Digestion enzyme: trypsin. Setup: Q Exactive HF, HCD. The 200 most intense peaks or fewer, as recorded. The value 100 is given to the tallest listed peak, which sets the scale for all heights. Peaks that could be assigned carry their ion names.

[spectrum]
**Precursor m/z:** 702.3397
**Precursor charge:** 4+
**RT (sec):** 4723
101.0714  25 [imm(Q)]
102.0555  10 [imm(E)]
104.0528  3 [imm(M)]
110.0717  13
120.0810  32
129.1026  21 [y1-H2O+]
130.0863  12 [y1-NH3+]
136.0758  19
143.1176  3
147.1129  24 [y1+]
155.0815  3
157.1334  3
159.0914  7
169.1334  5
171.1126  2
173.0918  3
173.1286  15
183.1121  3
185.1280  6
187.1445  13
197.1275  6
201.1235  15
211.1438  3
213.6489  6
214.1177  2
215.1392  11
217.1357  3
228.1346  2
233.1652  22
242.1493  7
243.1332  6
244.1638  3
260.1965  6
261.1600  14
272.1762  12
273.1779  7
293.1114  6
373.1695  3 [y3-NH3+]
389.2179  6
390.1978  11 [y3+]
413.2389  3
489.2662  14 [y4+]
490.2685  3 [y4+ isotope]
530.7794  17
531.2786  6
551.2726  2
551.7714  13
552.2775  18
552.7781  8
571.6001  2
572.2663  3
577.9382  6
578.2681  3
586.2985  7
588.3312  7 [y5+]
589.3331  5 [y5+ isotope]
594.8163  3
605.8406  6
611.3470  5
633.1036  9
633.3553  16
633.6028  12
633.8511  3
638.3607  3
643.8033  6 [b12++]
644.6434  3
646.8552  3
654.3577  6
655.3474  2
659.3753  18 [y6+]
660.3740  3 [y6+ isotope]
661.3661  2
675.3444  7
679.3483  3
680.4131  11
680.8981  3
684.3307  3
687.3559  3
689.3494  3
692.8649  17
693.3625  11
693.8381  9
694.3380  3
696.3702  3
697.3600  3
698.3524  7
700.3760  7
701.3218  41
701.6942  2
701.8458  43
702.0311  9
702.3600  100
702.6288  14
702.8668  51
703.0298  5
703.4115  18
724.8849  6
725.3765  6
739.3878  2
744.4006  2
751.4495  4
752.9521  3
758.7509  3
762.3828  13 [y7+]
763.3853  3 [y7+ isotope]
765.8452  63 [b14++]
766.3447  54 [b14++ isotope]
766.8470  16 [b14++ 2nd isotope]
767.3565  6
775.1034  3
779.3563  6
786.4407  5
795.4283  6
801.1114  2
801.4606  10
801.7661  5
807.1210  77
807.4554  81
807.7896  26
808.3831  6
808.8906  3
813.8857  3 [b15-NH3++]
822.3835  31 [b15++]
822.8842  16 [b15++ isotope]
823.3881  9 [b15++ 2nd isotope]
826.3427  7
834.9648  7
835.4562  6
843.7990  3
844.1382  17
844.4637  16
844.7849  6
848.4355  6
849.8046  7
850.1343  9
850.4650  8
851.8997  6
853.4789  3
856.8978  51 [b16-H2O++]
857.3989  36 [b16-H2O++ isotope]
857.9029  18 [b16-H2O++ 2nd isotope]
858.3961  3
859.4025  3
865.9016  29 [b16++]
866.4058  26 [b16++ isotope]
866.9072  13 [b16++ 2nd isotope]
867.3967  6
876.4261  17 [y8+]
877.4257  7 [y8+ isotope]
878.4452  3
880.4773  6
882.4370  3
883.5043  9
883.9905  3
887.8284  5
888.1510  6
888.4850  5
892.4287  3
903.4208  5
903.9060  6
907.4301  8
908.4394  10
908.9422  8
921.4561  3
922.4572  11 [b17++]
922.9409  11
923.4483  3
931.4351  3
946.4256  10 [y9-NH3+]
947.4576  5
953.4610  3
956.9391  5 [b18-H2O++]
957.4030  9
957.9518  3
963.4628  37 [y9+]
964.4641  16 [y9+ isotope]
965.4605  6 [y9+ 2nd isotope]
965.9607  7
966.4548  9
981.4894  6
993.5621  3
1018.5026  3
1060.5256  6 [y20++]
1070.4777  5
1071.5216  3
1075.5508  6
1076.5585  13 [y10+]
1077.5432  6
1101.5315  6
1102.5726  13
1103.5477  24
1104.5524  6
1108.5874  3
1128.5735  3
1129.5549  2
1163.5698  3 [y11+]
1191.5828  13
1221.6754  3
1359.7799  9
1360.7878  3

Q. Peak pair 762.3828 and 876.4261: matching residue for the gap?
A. Gap: 114.0433 | Match: asparagine (N) | Residue mass: 114.0429

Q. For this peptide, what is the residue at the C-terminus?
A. Lysine, K.

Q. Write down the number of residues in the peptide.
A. A total of 26 residues.

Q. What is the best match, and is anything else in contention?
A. [+42.0106]-AGRTMQAARCPTDELSLSNCAVVNEK (prob. 0.99)

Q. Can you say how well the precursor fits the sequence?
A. Taking 702.3375 as the calculated m/z, the error equals +3.2 ppm.